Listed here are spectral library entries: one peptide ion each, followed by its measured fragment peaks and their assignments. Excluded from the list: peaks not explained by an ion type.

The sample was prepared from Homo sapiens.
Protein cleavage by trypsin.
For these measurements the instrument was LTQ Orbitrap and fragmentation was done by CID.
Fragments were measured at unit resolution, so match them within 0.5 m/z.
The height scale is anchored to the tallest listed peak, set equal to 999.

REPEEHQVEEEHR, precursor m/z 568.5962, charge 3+
258.2=114 <a2+>
285.9=93 <y4++>
312.3=400 <y2+>
389.9=381 <b6++>
441.5=102 <y3+ or y10+++>
453.9=999 <b7++>
464.0=90 <y7++>
503.3=448 <b8++>
512.5=594 <b4+>
532.4=66 <y8++>
552.5=50 <y4-H2O+>
596.9=405 <y9++>
641.4=223 <b5+>
696.9=169 <b11++>
699.5=287 <y5+>
778.3=171 <b6+>
798.5=268 <y6+>
Confidence: confident